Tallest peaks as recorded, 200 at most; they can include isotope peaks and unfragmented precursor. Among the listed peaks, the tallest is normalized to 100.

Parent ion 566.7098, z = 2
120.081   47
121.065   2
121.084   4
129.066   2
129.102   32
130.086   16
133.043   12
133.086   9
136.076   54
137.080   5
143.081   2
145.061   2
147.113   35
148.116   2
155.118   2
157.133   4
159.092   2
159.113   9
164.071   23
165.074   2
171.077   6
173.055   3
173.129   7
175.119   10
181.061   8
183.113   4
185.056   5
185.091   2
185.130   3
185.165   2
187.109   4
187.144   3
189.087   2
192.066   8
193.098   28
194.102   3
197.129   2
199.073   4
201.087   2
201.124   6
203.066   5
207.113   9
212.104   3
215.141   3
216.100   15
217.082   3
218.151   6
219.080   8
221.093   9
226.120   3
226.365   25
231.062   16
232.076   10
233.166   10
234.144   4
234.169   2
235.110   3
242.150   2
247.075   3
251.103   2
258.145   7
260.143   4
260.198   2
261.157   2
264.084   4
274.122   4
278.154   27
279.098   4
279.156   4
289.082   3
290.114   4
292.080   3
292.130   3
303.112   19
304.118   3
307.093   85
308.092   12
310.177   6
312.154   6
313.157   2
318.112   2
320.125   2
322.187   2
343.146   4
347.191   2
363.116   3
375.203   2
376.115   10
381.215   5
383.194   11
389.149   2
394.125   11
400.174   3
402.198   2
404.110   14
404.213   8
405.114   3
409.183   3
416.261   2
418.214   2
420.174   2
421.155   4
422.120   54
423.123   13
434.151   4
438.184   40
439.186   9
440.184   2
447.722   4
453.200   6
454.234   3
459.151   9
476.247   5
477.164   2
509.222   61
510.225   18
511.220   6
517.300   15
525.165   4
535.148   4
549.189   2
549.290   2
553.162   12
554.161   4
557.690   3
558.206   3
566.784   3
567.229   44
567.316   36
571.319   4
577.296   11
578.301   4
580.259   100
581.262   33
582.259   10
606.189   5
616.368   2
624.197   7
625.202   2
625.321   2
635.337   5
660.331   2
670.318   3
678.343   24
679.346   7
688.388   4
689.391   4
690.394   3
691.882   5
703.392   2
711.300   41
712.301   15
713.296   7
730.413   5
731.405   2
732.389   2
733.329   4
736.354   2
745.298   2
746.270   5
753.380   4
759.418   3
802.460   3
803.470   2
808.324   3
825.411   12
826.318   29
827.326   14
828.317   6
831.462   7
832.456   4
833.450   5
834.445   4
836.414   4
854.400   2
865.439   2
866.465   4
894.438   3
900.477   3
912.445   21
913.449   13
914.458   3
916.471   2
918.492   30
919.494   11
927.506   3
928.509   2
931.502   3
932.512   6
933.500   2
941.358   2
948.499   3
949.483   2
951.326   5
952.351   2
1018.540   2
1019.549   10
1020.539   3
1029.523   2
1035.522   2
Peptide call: (+27.99)-YDDMAAC(+57.02)MK (confidence 0.85); alternatively something else (confidence 0.15)
Chemical formula: C45H69N11O17S3; Calculated monoisotopic mass: 1131.4035 Da; Precursor mass error: +1.4 ppm; Explained intensity: 49%; Cleavages seen: 8 of 8; Source protein: 14-3-3 protein zeta/delta (YWHAZ, P63104); Protein positions: 19-27; Protein's organism: Homo sapiens; Precursor neutral mass: 1131.405 Da
Explained peaks: 129.102 [y1-H2O]; 130.086 [y1-NH3]; 133.043 [C(cam) immonium]; 136.076 [Y immonium]; 137.080 [Y immonium isotope]; 143.081 [int. AA]; 147.113 [y1]; 148.116 [y1 isotope]; 164.071 [a1]; 165.074 [a1 isotope]; 192.066 [b1]; 203.066 [int. DD-CO]; 219.080 [int. DM-CO]; 231.062 [int. DD]; 232.076 [int. AC(+57.02)]; 247.075 [int. DM]; 260.143 [y2-H2O]; 264.084 [int. C(+57.02)M-CO]; 274.122 [int. MAA]; 278.154 [y2]; 279.098 [a2]; 279.156 [y2 isotope]; 289.082 [b2-H2O]; 292.080 [int. C(+57.02)M]; 303.112 [int. AAC(+57.02)]; 304.118 [int. AAC(+57.02) isotope]; 307.093 [b2]; 318.112 [int. DMA]; 363.116 [int. AC(+57.02)M]; 389.149 [int. DMAA]; 394.125 [a3]; 404.110 [b3-H2O]; 405.114 [b3-H2O isotope]; 420.174 [y3-H2O]; 421.155 [y3-NH3]; 422.120 [b3]; 423.123 [b3 isotope]; 434.151 [int. MAAC(+57.02)]; 438.184 [y3]; 439.186 [y3 isotope]; 509.222 [y4]; 510.225 [y4 isotope]; 525.165 [a4]; 535.148 [b4-H2O]; 553.162 [b4]; 554.161 [b4 isotope]; 580.259 [y5]; 581.262 [y5 isotope]; 606.189 [b5-H2O]; 624.197 [b5]; 625.202 [b5 isotope]; 711.300 [y6]; 712.301 [y6 isotope]; 808.324 [y7-H2O]; 941.358 [y8]

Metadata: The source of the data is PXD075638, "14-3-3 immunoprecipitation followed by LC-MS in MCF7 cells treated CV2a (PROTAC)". The sample was taken from Homo sapiens. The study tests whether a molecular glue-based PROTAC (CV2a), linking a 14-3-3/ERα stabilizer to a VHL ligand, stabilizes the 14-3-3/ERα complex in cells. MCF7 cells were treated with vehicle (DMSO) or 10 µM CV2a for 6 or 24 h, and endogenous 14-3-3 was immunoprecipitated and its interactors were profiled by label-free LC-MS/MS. Sample conditions: strain: MCF7; material: cells; extract: pan-14-3-3 immunoprecipitation. Proteins were cut into peptides with trypsin. Data were collected with HCD fragmentation on Orbitrap Exploris 480.